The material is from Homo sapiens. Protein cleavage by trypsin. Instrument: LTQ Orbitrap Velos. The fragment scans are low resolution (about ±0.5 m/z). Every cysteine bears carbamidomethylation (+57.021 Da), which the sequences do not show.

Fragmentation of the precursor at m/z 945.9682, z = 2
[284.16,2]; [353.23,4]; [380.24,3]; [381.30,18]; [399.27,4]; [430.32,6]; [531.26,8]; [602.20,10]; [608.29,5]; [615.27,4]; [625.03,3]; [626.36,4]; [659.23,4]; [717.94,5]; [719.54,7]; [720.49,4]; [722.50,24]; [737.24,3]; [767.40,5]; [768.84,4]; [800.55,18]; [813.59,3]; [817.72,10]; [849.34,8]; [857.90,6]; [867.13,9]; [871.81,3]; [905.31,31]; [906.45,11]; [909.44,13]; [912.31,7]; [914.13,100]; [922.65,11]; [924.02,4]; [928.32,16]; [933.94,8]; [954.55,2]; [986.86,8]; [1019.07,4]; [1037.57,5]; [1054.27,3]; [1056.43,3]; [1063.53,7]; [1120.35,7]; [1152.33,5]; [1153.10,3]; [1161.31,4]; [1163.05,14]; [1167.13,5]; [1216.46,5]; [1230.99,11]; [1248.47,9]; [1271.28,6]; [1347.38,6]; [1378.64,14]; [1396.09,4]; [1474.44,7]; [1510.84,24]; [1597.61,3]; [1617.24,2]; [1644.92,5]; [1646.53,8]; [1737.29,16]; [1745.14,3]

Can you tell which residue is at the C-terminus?
Residue: lysine (K).

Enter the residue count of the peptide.
18 residues.

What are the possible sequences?
1) GTVTGQVQGPEDKVNSM[Oxidation]K 0.99

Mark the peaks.
mz,ion
381.30,y3
399.27,b5-NH3
625.03,y11^2
626.36,b7-NH3
722.50,y6
800.55,a9
817.72,y15^2
867.13,y16^2
1037.57,b11-NH3
1063.53,y9
1248.47,y11
1378.64,b14-H2O
1510.84,b15

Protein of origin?
Acylphosphatase-2 (ACYP2, P14621), residues 46 to 63.